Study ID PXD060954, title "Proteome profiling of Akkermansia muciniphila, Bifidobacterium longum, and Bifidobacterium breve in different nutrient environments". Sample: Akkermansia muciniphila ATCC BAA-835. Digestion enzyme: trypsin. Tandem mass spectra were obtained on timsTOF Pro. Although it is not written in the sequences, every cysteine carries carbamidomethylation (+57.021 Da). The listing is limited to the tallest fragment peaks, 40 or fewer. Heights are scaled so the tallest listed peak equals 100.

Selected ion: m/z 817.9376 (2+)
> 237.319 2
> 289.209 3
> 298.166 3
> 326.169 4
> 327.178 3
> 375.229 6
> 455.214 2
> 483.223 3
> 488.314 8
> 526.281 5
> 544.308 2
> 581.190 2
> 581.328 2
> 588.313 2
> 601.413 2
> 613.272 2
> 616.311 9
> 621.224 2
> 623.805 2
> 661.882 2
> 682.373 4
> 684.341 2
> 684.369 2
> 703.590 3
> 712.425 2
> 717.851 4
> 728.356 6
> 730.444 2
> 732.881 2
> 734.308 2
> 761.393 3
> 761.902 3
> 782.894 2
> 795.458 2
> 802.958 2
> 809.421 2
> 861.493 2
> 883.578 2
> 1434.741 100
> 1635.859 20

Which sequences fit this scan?
LSPVESYEELLSLR, 99%

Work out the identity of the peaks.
[(326.169, "int. PVE"), (375.229, "y3"), (488.314, "y4"), (526.281, "b5"), (601.413, "y5"), (712.425, "y6-H2O"), (730.444, "y6"), (761.393, "y13^2+"), (761.902, "y13^2+ 13C"), (809.421, "parent-NH3^2+"), (1434.741, "y12")]

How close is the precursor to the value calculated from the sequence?
The error is +2.7 ppm, given a calculated m/z of 817.9354.

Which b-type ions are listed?
b5.

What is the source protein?
Uncharacterized protein (Amuc_0231, B2UMC5), residues 47 to 60.

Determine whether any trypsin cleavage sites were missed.
None.